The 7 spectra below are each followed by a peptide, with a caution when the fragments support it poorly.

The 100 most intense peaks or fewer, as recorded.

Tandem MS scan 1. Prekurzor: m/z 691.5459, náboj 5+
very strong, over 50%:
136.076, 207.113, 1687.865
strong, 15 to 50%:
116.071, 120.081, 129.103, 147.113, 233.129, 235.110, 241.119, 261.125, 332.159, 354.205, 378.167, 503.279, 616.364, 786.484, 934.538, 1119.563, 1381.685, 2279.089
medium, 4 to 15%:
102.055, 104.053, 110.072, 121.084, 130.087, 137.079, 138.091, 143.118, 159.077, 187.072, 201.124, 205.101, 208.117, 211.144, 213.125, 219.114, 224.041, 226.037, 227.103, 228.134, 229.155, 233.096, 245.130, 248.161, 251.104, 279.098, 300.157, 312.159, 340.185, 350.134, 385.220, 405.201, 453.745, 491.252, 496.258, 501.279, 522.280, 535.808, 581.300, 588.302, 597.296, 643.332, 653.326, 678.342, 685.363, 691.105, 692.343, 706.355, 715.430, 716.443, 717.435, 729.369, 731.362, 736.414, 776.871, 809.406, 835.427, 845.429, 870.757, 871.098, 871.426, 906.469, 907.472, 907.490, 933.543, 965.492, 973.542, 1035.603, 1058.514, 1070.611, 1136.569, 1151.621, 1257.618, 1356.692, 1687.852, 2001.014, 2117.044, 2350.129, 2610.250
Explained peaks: 147.113 = y1 | 248.161 = y2 | 385.220 = y3 | 522.280 = y4 | 736.414 = y6 | 1687.852 = y14 | 965.492 = y16^2 | 2001.014 = y17 | 1058.514 = y18^2 | 2279.089 = y19 | 2350.129 = y20 | 2610.250 = y22 | 870.757 = y22^3 | 235.110 = b2 | 378.167 = b3 | 491.252 = b4 | 588.302 = b5 | 731.362 = b6 | 129.103 = y1-H2O | 130.087 = y1-NH3 | 116.071 = y2-NH3^2 | 835.427 = y14-H2O^2 | 207.113 = a2 | 300.157 = int. DAL | 332.159 = int. PYA | 340.185 = int. LEP | 350.134 = int. AYD | 354.205 = int. E[+14.0157]LP | 102.055 = imm E | 104.053 = imm M | 110.072 = imm H | 136.076 = imm Y | 137.079 = imm Y+i | 208.117 = a2+i | 871.098 = y22^3+i | 871.426 = y22^3+2i
Best match: AYE[+14.0157]LPE[+14.0157]LPYAYDALEPHIDKETMTIHHTK (very likely)

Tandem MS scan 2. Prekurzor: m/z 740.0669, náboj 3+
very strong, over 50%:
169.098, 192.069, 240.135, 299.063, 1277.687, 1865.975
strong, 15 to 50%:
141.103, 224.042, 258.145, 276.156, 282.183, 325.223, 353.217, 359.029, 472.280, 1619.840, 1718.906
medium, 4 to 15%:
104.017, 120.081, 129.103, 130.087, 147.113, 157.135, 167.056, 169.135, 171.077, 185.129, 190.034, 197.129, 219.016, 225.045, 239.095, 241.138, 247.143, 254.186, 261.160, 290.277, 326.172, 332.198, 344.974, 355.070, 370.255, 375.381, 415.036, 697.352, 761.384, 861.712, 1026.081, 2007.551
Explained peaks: 147.113 = y1 | 276.156 = y2 | 472.280 = y4 | 1277.687 = y11 | 1619.840 = y14 | 1718.906 = y15 | 1865.975 = y16 | 169.098 = b2 | 240.135 = b3 | 353.217 = b4 | 129.103 = y1-H2O | 130.087 = y1-NH3 | 258.145 = y2-H2O | 141.103 = a2 | 325.223 = a4 | 157.135 = int. AI-CO | 169.135 = int. PV-CO | 185.129 = int. AI | 197.129 = int. PV | 247.143 = int. FV | 261.160 = int. IF | 282.183 = int. PAI | 326.172 = int. PVE | 332.198 = int. AIF | 120.081 = imm F | 241.138 = b3+i
Best match: APAIFVVQN[+0.9840]NRYAISTPVEK (likely); else APAIFVVQNN[+0.9840]RYAISTPVEK (long shot); else APAIFVVQ[+0.9840]NNRYAISTPVEK (long shot)

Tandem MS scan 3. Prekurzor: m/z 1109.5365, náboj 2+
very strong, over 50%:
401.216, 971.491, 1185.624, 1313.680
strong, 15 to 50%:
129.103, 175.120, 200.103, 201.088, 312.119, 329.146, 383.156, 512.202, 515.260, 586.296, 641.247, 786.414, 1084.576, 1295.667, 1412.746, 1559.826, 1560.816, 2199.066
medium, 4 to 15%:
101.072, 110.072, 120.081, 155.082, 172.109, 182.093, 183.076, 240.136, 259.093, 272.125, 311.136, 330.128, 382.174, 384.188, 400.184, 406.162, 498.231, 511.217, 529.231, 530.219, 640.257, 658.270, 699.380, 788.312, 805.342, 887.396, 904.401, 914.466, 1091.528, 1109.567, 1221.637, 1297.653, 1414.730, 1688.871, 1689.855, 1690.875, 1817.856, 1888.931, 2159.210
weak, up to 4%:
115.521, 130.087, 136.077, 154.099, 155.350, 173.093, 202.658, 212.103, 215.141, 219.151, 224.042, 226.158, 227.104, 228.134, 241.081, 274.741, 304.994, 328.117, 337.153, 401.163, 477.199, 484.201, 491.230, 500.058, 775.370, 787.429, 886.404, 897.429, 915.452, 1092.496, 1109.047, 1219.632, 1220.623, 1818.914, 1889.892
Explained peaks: 175.120 = y1 | 401.216 = y3 | 515.260 = y4 | 586.296 = y5 | 699.380 = y6 | 786.414 = y7 | 914.466 = y8 | 971.491 = y9 | 1084.576 = y10 | 1185.624 = y11 | 1313.680 = y12 | 1412.746 = y13 | 1559.826 = y14 | 1688.871 = y15 | 1888.931 = y17 | 200.103 = b2 | 329.146 = b3 | 400.184 = b4 | 529.231 = b5 | 658.270 = b6 | 805.342 = b7 | 904.401 = b8 | 384.188 = y3-NH3 | 498.231 = y4-NH3 | 1295.667 = y12-H2O | 182.093 = b2-H2O | 183.076 = b2-NH3 | 311.136 = b3-H2O | 312.119 = b3-NH3 | 382.174 = b4-H2O | 383.156 = b4-NH3 | 511.217 = b5-H2O | 512.202 = b5-NH3 | 640.257 = b6-H2O | 641.247 = b6-NH3 | 788.312 = b7-NH3 | 886.404 = b8-H2O | 101.072 = a1 | 172.109 = a2 | 1109.047 = precursor^2 | 173.093 = int. AE-CO | 201.088 = int. AE | 212.103 = int. NP | 215.141 = int. TL | 227.104 = int. PE | 228.134 = int. VQ | 241.081 = int. EE-H2O | 259.093 = int. EE | 272.125 = int. AEA | 330.128 = int. EAE | 406.162 = int. EEF | 477.199 = int. AEEF | 120.081 = imm F
Best match: QAEAEEFVQTLGQSLANPER picked at isotope +1 (very likely)

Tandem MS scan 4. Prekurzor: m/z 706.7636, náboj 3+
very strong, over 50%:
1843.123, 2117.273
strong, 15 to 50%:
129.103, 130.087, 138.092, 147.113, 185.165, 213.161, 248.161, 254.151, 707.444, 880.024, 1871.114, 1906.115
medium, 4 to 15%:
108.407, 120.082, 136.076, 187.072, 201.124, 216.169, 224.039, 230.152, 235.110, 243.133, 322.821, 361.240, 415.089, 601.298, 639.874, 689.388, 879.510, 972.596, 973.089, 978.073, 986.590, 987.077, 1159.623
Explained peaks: 147.113 = y1 | 248.161 = y2 | 361.240 = y3 | 1906.115 = y18 | 213.161 = b2 | 639.874 = b12^2 | 879.510 = b17^2 | 1871.114 = b18 | 986.590 = b19^2 | 129.103 = y1-H2O | 130.087 = y1-NH3 | 230.152 = y2-H2O | 201.124 = y4-NH3^2 | 978.073 = b19-NH3^2 | 185.165 = a2 | 1843.123 = a18
Best match: VLLE[+14.0157]GNRPATGRPVLLGITK (long shot); else VLLEGNR[+14.0157]PATGRPVLLGITK (long shot); else VLLEGNRPATGR[+14.0157]PVLLGITK (long shot)

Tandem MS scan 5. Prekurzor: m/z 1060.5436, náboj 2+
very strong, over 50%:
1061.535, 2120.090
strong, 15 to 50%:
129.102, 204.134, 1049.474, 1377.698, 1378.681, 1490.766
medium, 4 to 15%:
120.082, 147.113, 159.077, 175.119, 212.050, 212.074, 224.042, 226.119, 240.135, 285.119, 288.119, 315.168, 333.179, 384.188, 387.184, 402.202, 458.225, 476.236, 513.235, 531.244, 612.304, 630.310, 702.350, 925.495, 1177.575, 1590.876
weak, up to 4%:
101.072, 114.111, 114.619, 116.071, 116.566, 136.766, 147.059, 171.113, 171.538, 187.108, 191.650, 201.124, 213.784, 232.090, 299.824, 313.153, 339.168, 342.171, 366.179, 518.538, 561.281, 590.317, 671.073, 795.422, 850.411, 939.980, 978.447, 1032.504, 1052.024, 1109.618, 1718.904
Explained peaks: 147.113 = y1 | 204.134 = y2 | 333.179 = y3 | 476.236 = y4 | 978.447 = y8 | 1049.474 = y9 | 1177.575 = y10 | 1377.698 = y12 | 1490.766 = y13 | 795.422 = y14^2 | 1718.904 = y15 | 402.202 = b5 | 531.244 = b6 | 630.310 = b7 | 129.102 = y1-H2O | 187.108 = y2-NH3 | 315.168 = y3-H2O | 458.225 = y4-H2O | 702.350 = y6-H2O | 226.119 = b3-H2O | 313.153 = b4-H2O | 384.188 = b5-H2O | 513.235 = b6-H2O | 612.304 = b7-H2O | 925.495 = b10-H2O | 1052.024 = precursor-NH3^2 | 2120.090 = precursor | 159.077 = int. SA | 201.124 = int. IS | 288.119 = int. SAE
Best match: GSVSAEVISLKAEEMIE[+14.0157]EGK (very likely)
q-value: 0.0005

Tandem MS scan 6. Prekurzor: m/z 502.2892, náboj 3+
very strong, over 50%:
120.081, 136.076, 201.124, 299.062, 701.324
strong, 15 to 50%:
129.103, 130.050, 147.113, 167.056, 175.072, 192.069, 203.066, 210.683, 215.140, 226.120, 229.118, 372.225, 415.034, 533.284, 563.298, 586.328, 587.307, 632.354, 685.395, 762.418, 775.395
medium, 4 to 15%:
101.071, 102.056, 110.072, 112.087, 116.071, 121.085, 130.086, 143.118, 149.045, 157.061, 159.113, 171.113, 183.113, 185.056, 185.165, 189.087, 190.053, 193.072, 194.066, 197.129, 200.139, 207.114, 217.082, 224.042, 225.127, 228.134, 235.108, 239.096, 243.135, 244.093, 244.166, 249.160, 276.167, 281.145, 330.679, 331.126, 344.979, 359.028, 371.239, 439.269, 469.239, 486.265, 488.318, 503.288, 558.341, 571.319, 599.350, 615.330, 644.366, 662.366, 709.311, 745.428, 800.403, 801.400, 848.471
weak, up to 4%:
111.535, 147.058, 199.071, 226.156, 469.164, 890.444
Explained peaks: 147.113 = y1 | 244.166 = y2 | 615.330 = y5 | 372.225 = y6^2 | 215.140 = b2 | 371.239 = b3 | 129.103 = y1-H2O | 130.086 = y1-NH3 | 226.156 = y2-H2O | 197.129 = b2-H2O | 102.056 = imm E | 112.087 = imm R-NH3 | 136.076 = imm Y
Best match: TIRGLGYKLEEPK picked at isotope +1 (toss-up)

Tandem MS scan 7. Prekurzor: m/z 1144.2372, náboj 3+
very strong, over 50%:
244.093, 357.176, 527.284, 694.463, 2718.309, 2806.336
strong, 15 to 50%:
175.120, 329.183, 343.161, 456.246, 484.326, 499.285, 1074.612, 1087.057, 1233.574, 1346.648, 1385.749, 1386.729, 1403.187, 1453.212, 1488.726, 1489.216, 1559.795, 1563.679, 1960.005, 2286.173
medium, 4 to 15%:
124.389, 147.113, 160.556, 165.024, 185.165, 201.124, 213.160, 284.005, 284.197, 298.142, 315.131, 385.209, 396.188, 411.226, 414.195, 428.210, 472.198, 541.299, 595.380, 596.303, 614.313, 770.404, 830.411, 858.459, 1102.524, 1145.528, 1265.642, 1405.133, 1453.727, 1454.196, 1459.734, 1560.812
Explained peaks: 175.120 = y1 | 484.326 = y4 | 694.463 = y6 | 1074.612 = y9 | 1385.749 = y12 | 1559.795 = y13 | 1960.005 = y17 | 1087.057 = y19^2 | 2286.173 = y20 | 1265.642 = y22^2 | 2718.309 = y24 | 1403.187 = y25^2 | 244.093 = b3 | 357.176 = b4 | 456.246 = b5 | 527.284 = b6 | 770.404 = b9 | 329.183 = a4 | 499.285 = a6 | 185.165 = int. LV-CO | 201.124 = int. TV | 213.160 = int. LV | 284.197 = int. LVA | 343.161 = int. DIN | 385.209 = int. GDLV | 1560.812 = y13+i
Best match: AGDLVAVSGMEDINVGE[+14.0157]TVC[+71.0371]PVDHQDPLPVLR (long shot)

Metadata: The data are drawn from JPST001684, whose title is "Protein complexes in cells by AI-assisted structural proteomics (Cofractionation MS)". The sample derives from Bacillus subtilis subsp. subtilis str. 168. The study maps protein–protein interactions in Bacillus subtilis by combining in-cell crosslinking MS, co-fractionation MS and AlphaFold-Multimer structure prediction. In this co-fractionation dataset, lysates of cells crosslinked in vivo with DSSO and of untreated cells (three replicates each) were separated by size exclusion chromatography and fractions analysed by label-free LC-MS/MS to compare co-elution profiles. The digest was prepared with trypsin. Measurements were performed with Q Exactive as the instrument.